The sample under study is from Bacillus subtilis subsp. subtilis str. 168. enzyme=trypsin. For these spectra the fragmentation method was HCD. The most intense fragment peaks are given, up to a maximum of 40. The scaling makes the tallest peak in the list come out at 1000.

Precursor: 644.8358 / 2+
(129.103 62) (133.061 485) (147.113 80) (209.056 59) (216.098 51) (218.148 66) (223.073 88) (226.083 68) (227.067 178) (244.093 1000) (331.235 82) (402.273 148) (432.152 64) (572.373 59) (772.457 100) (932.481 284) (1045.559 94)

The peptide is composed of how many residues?
Length: 12 residues.

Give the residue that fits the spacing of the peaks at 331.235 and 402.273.
The difference is 71.038, which corresponds to alanine (A), residue mass 71.037.

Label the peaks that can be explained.
147.113 (y_1 +K) | 218.148 (y_2 +A) | 331.235 (y_3 +L) | 402.273 (y_4 +A) | 572.373 (y_6 +AV) | 772.457 (y_8 +EA) | 932.481 (y_9 +C[+57.0215]) | 1045.559 (y_10 +I) | 244.093 (b_2 +DQ) | 129.103 (y_1-H2O) | 226.083 (b_2-H2O) | 227.067 (b_2-NH3) | 216.098 (a_2) | 432.152 (internal C[+57.0215]EAA)

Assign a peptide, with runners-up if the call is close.
DQIC[+57.0215]EAAVALAK [very strong]

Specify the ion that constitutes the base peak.
At m/z 244.093 the ion is b_2, which denotes the first 2 residues (DQ), charge 1+.